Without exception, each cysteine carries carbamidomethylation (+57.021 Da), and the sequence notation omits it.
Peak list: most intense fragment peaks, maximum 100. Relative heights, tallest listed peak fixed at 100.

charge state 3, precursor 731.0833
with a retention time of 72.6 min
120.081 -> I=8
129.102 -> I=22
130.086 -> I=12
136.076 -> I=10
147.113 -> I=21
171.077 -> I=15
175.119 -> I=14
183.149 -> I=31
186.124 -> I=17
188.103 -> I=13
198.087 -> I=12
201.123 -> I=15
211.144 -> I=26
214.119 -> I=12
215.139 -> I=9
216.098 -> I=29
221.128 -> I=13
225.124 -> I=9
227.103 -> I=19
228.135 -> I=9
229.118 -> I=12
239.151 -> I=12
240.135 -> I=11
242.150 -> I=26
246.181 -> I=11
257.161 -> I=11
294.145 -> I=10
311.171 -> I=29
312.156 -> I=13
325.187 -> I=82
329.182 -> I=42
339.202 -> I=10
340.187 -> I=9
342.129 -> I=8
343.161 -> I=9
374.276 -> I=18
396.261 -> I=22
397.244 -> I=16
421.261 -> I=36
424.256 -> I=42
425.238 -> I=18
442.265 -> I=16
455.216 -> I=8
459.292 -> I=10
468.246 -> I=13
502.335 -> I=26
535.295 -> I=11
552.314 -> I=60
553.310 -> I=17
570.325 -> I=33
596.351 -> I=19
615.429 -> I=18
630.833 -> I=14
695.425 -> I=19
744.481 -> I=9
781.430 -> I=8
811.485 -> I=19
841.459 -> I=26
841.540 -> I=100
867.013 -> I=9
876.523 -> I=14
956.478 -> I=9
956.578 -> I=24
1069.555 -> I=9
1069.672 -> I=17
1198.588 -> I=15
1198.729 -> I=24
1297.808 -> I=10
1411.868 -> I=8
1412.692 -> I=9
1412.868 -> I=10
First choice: QSLLQPLNVEIDPEIQKVK
Posterior probability: 0.99
Modifications: none
Chemical formula: C98H167N25O31
Monoisotopic mass: 2190.2260 Da
Explained intensity: 44%
Bond coverage: 9 of 18
Protein: Keratin, type II cytoskeletal 1 (KRT1, P04264)
Location: 159-177
Protein's organism: Homo sapiens
Stretches of unproven order: Q1-S2, P6-D12, P13-I15
Assignments: y(1)-18 129.102; y(1)-17 130.086; y(1) 147.113; a(2) 188.103; b(2)-18 198.087; b(2) 216.098; y(2) 246.181; b(3)-18 311.171; b(3)-17 312.156; PLN internal 325.187; b(3) 329.182; LQP internal 339.202; PEI internal 340.187; DPE internal 342.129; NVE internal 343.161; y(3) 374.276; y(7)(2+) 421.261; b(4)-18 424.256; b(4)-17 425.238; b(4) 442.265; EIDP internal 455.216; PEIQ internal 468.246; y(4) 502.335; b(5)-18 552.314; b(5) 570.325

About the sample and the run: This sample is of Homo sapiens origin. Conditions of this sample: clinical group: histologically normal; time: adult; material: lung; extract: SDS-PAGE gel protein fractionation; method: gel fractionation, LTQ Orbitrap Elite; fraction: 05. Acquired with HCD fragmentation.